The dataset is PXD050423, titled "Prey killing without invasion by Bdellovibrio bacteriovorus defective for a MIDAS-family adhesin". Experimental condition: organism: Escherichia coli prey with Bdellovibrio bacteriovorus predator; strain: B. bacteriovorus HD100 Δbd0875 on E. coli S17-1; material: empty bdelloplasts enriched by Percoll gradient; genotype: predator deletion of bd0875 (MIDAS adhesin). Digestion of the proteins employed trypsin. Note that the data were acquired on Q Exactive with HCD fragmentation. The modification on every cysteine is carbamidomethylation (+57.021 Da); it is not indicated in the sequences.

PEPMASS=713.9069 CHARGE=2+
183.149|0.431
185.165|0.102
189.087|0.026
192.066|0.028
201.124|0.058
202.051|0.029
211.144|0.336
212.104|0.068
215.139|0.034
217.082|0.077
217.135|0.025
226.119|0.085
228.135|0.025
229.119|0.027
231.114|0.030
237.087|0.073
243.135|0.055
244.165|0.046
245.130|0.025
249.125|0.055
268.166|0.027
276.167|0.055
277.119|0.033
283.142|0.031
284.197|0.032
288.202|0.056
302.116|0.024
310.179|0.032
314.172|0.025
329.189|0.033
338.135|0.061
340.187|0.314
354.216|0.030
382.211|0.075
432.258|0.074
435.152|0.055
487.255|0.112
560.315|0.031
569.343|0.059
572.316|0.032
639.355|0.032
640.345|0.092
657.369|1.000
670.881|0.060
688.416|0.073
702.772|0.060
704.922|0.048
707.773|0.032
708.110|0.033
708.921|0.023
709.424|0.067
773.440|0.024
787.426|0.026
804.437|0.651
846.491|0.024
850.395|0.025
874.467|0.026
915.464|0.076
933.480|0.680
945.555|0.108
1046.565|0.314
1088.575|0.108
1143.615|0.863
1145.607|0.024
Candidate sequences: {"GILPLEFPQGVTR": "firm"}
Mods: none
Error: +0.9 ppm
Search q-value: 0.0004
Observed mass: 1425.799 Da
Specificity: one end was not made by the enzyme
Order not shown by the fragments: G1-L3, G10-V11, T12-R13
Identified fragments:
| m/z | ion |
|---|---|
| 276.17 | y_2 +TR |
| 432.26 | y_4 +GV |
| 560.32 | y_5 +Q |
| 657.37 | y_6 +P |
| 329.19 | y_6^2+ |
| 804.44 | y_7 +F |
| 933.48 | y_8 +E |
| 1046.57 | y_9 +L |
| 1143.62 | y_10 +P |
| 572.32 | y_10^2+ |
| 284.20 | b_3 +GIL |
| 639.36 | y_6-H2O |
| 640.35 | y_6-NH3 |
| 915.46 | y_8-H2O |
| 183.15 | int(LP-CO) |
| 201.12 | int(VT) |
| 211.14 | int(LP) |
| 215.14 | int(LE-CO) |
| 217.14 | int(FP-CO) |
| 226.12 | int(PQ) |
| 243.14 | int(LE) |
| 245.13 | int(FP) |
| 249.13 | int(EF-CO) |
| 277.12 | int(EF) |
| 283.14 | int(PQG) |
| 340.19 | int(PLE) |
| 382.21 | int(PQGV) |
| 487.26 | int(PLEF) |